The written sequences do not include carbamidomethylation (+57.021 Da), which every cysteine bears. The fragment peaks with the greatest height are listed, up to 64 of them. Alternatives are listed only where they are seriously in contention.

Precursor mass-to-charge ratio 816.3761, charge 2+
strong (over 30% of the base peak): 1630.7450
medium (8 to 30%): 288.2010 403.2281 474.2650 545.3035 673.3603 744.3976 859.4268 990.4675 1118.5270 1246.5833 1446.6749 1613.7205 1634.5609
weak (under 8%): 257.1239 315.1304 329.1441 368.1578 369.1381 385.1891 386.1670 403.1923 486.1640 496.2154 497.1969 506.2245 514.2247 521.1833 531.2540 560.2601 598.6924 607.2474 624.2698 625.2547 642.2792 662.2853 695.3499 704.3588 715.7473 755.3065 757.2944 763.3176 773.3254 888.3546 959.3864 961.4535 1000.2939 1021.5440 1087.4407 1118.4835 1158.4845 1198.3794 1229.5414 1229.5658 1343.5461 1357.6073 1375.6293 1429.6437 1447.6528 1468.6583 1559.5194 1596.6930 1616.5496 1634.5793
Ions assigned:
257.1239  b3+
288.2010  y2+
315.1304  int DAQ
329.1441  int QAE
368.1578  b4-H2O+
369.1381  b4-NH3+
386.1670  b4+
403.2281  y3+
474.2650  y4+
496.2154  b5-H2O+
497.1969  b5-NH3+
514.2247  b5+
545.3035  y5+
624.2698  b6-H2O+
625.2547  b6-NH3+
642.2792  b6+
673.3603  y6+
744.3976  y7+
755.3065  b7-H2O+
773.3254  b7+
859.4268  y8+
888.3546  b8+
959.3864  b9+
990.4675  y9+
1087.4407  b10+
1118.5270  y10+
1158.4845  b11+
1229.5658  y11-NH3+
1246.5833  y11+
1357.6073  y12-H2O+
1375.6293  y12+
1429.6437  y13-NH3+
1446.6749  y13+
Peptide call: GQAEQQMDAQAADLR (prob. 0.99)
Mods: none | Theoretical neutral mass: 1630.7369 Da | Mass error: +0.4 ppm | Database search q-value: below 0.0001 | From protein: DUF2125 domain-containing protein (CCNA_02304, A0A0H3CBR5) | Protein positions: 44-58 | Taxon: Caulobacter vibrioides

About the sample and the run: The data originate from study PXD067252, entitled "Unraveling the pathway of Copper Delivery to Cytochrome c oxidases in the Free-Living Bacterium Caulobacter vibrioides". Taxonomy: Caulobacter vibrioides NA1000. Experimental condition: strain: NA1000; material: whole cells. Digested with trypsin. Acquisition instrument: timsTOF Pro.